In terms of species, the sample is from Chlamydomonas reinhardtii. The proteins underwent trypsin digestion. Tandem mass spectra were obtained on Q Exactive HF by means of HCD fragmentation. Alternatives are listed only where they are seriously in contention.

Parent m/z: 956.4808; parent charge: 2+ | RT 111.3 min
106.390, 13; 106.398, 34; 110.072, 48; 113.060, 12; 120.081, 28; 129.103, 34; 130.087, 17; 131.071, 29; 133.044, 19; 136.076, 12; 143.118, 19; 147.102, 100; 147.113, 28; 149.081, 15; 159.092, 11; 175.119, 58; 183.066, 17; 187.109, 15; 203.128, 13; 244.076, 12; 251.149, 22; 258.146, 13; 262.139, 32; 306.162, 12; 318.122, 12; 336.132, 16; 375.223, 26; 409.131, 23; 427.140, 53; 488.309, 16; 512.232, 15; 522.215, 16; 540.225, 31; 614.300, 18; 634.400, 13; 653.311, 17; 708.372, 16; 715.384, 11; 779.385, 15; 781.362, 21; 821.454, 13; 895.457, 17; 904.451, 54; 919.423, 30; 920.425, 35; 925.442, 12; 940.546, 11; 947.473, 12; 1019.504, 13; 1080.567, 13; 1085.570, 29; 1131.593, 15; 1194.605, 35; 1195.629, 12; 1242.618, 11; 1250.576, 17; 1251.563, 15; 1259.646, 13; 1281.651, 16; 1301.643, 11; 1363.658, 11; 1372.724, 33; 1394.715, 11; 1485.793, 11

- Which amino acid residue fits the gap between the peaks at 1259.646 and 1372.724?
  The residue mass of leucine or isoleucine (L/I) is 113.084, which matches the gap of 113.078.

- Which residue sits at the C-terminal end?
  Lysine, K.

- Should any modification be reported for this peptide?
  Yes, modified as follows: carbamidomethylation on C2.

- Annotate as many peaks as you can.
  110.072 immonium H | 129.103 y1-H2O+ | 130.087 y1-NH3+ | 133.044 immonium C(cam) | 147.113 y1+ | 262.139 y2+ | 375.223 y3+ | 409.131 b3-H2O+ | 427.140 b3+ | 488.309 y4+ | 512.232 a4+ | 522.215 b4-H2O+ | 540.225 b4+ | 653.311 b5+ | 781.362 b6+ | 947.473 precursor-H2O++ | 1131.593 y10+ | 1242.618 y11-NH3+ | 1259.646 y11+ | 1372.724 y12+ | 1485.793 y13+

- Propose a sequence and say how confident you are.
  #1 EC(+57.02)HLLQLQDTADILDK (99%)

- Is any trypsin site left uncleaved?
  Missed sites: 0.